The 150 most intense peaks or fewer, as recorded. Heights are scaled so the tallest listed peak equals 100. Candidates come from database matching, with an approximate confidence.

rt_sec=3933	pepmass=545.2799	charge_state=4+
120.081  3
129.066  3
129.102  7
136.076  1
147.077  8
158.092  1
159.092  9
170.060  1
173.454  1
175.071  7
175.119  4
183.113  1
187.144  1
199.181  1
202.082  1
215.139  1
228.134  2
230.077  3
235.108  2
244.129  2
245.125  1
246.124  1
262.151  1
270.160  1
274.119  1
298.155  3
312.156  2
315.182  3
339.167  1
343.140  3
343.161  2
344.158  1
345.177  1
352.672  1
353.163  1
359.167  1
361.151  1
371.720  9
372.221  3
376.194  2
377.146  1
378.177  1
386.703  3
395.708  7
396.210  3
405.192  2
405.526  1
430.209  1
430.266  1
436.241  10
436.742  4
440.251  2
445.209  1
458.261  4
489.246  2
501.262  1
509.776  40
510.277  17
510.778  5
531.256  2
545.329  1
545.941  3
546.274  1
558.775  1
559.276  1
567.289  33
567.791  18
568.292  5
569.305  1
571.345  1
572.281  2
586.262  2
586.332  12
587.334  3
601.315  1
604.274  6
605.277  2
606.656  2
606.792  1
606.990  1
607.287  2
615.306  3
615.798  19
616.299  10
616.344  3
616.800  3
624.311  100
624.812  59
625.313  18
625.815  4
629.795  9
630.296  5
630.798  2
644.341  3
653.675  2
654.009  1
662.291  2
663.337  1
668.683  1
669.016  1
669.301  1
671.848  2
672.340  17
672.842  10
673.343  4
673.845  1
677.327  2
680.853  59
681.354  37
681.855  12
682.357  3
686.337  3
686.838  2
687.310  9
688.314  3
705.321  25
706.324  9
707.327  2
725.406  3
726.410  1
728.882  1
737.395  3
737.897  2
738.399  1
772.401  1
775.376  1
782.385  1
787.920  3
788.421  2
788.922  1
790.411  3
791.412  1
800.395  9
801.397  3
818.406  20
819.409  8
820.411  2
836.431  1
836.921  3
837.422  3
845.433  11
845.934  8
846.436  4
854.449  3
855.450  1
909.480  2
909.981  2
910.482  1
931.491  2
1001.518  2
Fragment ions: 120.081 -> imm F, 147.077 -> a2, 158.092 -> y1-17, 159.092 -> imm W, 175.071 -> b2, 175.119 -> y1, 187.144 -> int. TI-28, 202.082 -> int. NS, 215.139 -> int. TI, 228.134 -> int. LN, 230.077 -> int. ND, 244.129 -> int. KD, 245.125 -> b4^2, 246.124 -> int. SW-28, 262.151 -> y2, 274.119 -> int. SW, 315.182 -> int. WK, 343.140 -> b3-18, 343.161 -> int. LND, 344.158 -> b6-18^2, 345.177 -> int. KDT, 353.163 -> b6^2, 359.167 -> y3-17, 361.151 -> b3, 371.720 -> y6^2, 372.221 -> y6^2+i, 376.194 -> y3, 377.146 -> int. NDF, 430.209 -> int. WKD, 436.241 -> y7^2, 436.742 -> y7^2+i, 458.261 -> int. KDTI, 489.246 -> b4, 501.262 -> y8-17^2, 509.776 -> y8^2, 510.277 -> y8^2+i, 510.778 -> y8^2+2i, 531.256 -> int. WKDT, 558.775 -> y9-17^2, 559.276 -> y9-17^2+i, 567.289 -> y9^2, 567.791 -> y9^2+i, 568.292 -> y9^2+2i, 569.305 -> y5-17, 586.262 -> b5-18, 586.332 -> y5, 587.334 -> y5+i, 604.274 -> b5, 605.277 -> b5+i, 606.656 -> y15^3, 606.990 -> y15^3+i, 615.306 -> y10-18^2, 615.798 -> y10-17^2, 616.299 -> y10-17^2+i, 616.800 -> y10-17^2+2i, 624.311 -> y10^2, 624.812 -> y10^2+i, 625.313 -> y10^2+2i, 625.815 -> y10^2+3i, 668.683 -> y16^3, 669.016 -> y16^3+i, 671.848 -> y11-18^2, 672.340 -> y11-17^2, 672.842 -> y11-17^2+i, 673.343 -> y11-17^2+2i, 673.845 -> y11-17^2+3i, 677.327 -> a6, 680.853 -> y11^2, 681.354 -> y11^2+i, 681.855 -> y11^2+2i, 682.357 -> y11^2+3i, 687.310 -> b6-18, 688.314 -> b6-18+i, 705.321 -> b6, 706.324 -> b6+i, 707.327 -> b6+2i, 725.406 -> y6-17, 726.410 -> y6-17+i, 728.882 -> y12-17^2, 737.395 -> y12^2, 737.897 -> y12^2+i, 738.399 -> y12^2+2i, 787.920 -> y13^2, 788.421 -> y13^2+i, 788.922 -> y13^2+2i, 790.411 -> a7, 791.412 -> a7+i, 800.395 -> b7-18, 801.397 -> b7-18+i, 818.406 -> b7, 819.409 -> b7+i, 820.411 -> b7+2i, 836.431 -> y14-18^2, 836.921 -> y14-17^2, 837.422 -> y14-17^2+i, 845.433 -> y14^2, 845.934 -> y14^2+i, 846.436 -> y14^2+2i, 854.449 -> y7-17, 855.450 -> y7-17+i, 909.480 -> y15^2, 909.981 -> y15^2+i, 910.482 -> y15^2+2i, 931.491 -> b8, 1001.518 -> y8-17
Rank 1: SSWKDTILNDFERPLNSR (99%)
Mods: none | Bonds covered: 15 of 17 | Protein match: Phosphohistidine phosphatase (SMUL_1686, A0AA86AP11) | Position in protein: 12-29 | Species: Sulfurospirillum multivorans | Observed mass: 2177.090 Da

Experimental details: The study covers Sulfurospirillum multivorans and Sulfurospirillum cavolei NBRC 109482. Experimental condition: material: cells; extract: crude extract, short SDS gel cleanup. For digestion, trypsin was used. Fragment spectra were generated by HCD and measured on Orbitrap Fusion.